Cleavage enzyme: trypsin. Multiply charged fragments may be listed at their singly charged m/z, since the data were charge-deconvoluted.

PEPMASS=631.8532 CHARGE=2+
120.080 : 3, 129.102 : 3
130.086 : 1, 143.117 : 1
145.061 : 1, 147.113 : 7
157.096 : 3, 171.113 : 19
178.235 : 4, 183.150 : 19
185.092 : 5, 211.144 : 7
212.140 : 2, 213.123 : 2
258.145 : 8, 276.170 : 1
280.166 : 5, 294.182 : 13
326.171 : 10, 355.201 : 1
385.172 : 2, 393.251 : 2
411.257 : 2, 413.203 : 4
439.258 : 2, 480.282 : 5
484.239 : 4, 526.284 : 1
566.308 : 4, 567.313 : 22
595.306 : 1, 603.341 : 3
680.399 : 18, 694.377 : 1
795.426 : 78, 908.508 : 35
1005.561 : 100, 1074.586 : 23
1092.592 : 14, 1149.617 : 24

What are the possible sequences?
LGSPIDISSVFK
How sure: 99%

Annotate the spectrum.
{"immonium F": 120.080, "y1-H2O": 129.102, "y1-NH3": 130.086, "a2": 143.117, "int(GS)": 145.061, "y1": 147.113, "int(SP-CO)": 157.096, "b2": 171.113, "int(PI-CO)": 183.150, "int(SP)": 185.092, "int(PI)": 211.144, "b3": 258.145, "y2-H2O": 276.170, "y2": 294.182, "int(PID)": 326.171, "b4": 355.201, "y3": 393.251, "int(SPID)": 413.203, "int(PIDI)": 439.258, "y4": 480.282, "int(PIDIS)": 526.284, "y11-H2O++": 566.308, "y5": 567.313, "y6": 680.399, "y7": 795.426, "y8": 908.508, "y9": 1005.561, "y10-H2O": 1074.586, "y10": 1092.592, "y11": 1149.617}

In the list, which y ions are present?
y1, y2, y3, y4, y5, y6, y7, y8, y9, y10 and y11.

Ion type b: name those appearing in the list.
b2, b3 and b4.

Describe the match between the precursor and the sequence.
Since the calculated m/z is 631.8532, the error works out to 0.0 ppm.

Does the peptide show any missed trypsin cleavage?
Missed sites: 0.